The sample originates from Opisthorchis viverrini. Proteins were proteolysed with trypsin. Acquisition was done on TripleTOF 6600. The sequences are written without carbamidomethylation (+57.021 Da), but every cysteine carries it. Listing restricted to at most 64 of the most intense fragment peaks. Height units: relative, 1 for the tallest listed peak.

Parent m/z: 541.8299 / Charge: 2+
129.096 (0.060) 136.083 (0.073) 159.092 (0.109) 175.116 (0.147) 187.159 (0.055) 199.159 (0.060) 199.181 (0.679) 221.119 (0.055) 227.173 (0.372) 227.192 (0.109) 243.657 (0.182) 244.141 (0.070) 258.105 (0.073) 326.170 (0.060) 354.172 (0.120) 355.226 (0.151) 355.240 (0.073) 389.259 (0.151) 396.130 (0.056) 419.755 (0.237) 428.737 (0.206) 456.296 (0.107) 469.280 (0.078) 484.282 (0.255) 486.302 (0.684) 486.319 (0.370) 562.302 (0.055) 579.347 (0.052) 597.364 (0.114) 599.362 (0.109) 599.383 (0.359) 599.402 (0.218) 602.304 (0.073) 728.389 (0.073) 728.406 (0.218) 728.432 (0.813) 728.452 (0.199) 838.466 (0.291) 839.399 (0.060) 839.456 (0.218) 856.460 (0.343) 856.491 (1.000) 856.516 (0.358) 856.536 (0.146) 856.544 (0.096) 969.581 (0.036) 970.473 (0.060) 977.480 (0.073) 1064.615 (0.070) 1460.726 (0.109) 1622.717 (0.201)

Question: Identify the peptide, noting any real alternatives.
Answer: LIQELPTIR (0.99)

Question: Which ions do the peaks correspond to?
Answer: 175.116: y1 | 199.181: a2 | 227.173: b2 | 243.657: y4++ | 258.105: internal QE | 355.240: b3 | 389.259: y3 | 419.755: y7-H2O++ | 428.737: y7++ | 469.280: y4-NH3 | 484.282: b4 | 486.302: y4 | 579.347: b5-H2O | 597.364: b5 | 599.383: y5 | 728.432: y6 | 838.466: y7-H2O | 839.456: y7-NH3 | 856.491: y7 | 969.581: y8

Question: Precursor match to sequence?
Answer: Error in ppm: -4.0 (calculated m/z 541.8320).